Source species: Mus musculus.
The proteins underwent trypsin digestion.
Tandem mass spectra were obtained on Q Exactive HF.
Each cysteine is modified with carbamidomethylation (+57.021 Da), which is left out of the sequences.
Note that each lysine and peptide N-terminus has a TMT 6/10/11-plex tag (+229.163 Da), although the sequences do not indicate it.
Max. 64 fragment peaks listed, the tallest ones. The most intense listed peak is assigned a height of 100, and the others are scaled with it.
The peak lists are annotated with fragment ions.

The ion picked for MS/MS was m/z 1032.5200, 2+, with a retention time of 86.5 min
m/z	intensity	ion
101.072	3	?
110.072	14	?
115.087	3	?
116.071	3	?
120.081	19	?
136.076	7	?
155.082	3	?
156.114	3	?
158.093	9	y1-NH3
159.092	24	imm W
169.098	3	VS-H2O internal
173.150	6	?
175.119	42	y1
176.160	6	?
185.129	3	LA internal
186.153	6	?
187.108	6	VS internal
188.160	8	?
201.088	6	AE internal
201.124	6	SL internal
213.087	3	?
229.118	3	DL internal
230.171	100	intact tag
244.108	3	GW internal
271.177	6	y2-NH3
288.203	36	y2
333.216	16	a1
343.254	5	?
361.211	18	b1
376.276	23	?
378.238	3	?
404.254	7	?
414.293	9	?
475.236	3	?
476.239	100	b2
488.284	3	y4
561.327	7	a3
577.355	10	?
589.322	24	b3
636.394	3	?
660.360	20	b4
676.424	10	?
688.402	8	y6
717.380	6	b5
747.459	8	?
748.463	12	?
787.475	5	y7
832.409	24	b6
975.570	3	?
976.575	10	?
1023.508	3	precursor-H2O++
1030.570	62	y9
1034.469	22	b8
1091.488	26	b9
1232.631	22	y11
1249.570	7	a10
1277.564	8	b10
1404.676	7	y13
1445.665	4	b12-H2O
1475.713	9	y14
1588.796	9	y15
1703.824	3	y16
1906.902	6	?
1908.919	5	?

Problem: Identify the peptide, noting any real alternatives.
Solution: MDLAGDSDGWVSLAELR (confidence 0.99)

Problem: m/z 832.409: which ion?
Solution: m/z 832.409, ion b6, the first 6 residues (MDLAGD), charge 1+.

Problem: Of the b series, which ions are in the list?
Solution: b1, b2, b3, b4, b5, b6, b8, b9 and b10.

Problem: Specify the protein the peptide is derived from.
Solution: Reticulocalbin-3 (Rcn3, Q8BH97), residues 87 to 103.

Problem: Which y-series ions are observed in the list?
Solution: y1, y2, y4, y6, y7, y9, y11, y13, y14, y15 and y16.